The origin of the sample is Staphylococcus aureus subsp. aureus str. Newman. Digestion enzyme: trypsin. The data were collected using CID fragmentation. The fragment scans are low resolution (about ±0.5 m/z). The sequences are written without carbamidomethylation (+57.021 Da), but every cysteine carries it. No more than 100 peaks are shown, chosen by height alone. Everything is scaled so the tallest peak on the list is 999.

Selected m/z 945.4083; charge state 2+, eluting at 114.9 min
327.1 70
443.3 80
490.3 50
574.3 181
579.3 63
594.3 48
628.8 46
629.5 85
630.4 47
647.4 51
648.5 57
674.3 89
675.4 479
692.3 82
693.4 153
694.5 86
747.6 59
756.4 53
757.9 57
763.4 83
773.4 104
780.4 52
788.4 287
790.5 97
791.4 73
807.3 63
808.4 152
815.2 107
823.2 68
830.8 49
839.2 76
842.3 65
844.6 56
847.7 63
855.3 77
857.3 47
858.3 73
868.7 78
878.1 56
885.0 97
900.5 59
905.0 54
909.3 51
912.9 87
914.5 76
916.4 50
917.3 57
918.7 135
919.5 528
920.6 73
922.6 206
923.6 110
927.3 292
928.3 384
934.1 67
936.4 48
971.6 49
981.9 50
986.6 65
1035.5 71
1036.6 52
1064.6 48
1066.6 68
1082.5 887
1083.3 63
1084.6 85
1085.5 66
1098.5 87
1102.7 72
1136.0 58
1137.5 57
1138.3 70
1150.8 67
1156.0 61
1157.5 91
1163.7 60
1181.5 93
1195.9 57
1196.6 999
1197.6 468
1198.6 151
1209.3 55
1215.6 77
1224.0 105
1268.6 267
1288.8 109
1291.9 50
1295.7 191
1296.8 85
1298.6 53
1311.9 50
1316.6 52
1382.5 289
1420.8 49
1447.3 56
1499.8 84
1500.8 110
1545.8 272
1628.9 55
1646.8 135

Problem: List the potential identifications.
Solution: NETYNWYMLTMEER[+10.0083]
ID confidence: almost certain

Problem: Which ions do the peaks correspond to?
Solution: [(1082.5, "y8"), (919.5, "y7"), (675.4, "y5"), (1382.5, "y10"), (788.4, "y6"), (1545.8, "y11"), (1268.6, "y9"), (574.3, "y4"), (808.4, "b6"), (1646.8, "y12"), (773.4, "y11(2+)"), (790.5, "b6-H2O"), (443.3, "y3"), (1215.6, "b9"), (920.6, "y7 13C"), (327.1, "b3-H2O"), (1083.3, "y8 13C"), (1628.9, "y12-H2O"), (1298.6, "b10-H2O"), (780.4, "a6"), (1316.6, "b10"), (490.3, "b4-H2O"), (971.6, "b7"), (1064.6, "y8-H2O"), (594.3, "a5"), (936.4, "parent-H2O(2+)")]

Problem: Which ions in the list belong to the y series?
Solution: y3, y4, y5, y6, y7, y8, y9, y10, y11 and y12.

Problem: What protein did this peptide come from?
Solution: Coproheme decarboxylase (chdC, A6QEP0), residues 152 to 165.

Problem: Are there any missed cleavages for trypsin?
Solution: No, none.